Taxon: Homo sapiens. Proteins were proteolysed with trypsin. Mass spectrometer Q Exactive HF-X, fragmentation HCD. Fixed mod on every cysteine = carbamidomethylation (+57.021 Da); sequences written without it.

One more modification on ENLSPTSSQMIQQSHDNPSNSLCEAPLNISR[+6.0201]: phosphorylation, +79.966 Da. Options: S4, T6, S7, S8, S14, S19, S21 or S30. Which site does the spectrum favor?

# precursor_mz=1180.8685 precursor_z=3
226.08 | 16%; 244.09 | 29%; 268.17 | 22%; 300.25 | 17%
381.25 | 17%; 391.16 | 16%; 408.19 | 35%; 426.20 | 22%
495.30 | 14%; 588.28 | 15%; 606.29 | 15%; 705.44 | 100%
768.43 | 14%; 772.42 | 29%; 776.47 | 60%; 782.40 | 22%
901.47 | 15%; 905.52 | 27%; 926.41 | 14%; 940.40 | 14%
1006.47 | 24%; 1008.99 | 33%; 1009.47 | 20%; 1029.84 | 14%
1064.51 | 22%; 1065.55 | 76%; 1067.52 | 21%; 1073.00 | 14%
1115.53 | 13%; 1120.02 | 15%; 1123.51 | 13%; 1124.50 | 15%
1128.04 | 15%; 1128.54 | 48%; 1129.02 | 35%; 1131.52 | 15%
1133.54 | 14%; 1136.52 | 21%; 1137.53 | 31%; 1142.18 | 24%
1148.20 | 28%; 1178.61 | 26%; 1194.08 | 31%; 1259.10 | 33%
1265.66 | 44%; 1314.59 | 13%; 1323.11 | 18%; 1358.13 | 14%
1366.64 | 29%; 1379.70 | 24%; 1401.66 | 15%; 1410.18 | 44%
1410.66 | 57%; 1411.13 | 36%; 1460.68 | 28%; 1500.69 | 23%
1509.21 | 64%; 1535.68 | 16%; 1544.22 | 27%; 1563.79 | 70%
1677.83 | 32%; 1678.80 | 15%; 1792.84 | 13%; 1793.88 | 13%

The ion evidence from y(26) 2+ at 1460.68 and y(27) 2+ at 1509.21 matches a modified S4 and not a modification on T6. Supporting ion data: y(25) 2+ at 1410.18, y(26) 2+ at 1460.68 and y(27) 2+ at 1509.21. Fit: S4, not S7. S4 fits y(24) 2+ at 1366.64, y(25) 2+ at 1410.18 and y(27) 2+ at 1509.21; the alternative, S8, fails to. The modified residue is S4: ENLS[+79.9663]PTSSQMIQQSHDNPSNSLCEAPLNISR[+6.0201].

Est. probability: 0.99
Assigned peaks: 705.44 is y(6), 1065.55 is y(9), 1563.79 is y(14), 1509.21 is y(27) 2+, 776.47 is y(7), 1410.18 is y(25) 2+, 1265.66 is y(11), 1259.10 is y(22) 2+, 1008.99 is y(18) 2+, 1677.83 is y(15), 1366.64 is y(24) 2+, 244.09 is b(2), 1148.20 is prec-H3PO4 3+, 1460.68 is y(26) 2+, 905.52 is y(8), 1178.61 is y(10), 1379.70 is y(12), 1500.69 is y(27)-NH3 2+, 1064.51 is y(19)-NH3 2+, 426.20 is b(4)-H3PO4, 782.40 is y(14) 2+, 268.17 is y(2), 1323.11 is y(23) 2+, 381.25 is y(3), 226.08 is b(2)-H2O, 1401.66 is y(25)-NH3 2+, 1128.04 is y(20)-H2O 2+, 495.30 is y(4), 940.40 is b(17)-H3PO4 2+, 1358.13 is y(24)-NH3 2+, 1073.00 is y(19) 2+, 926.41 is b(9)-H3PO4, 1792.84 is y(16)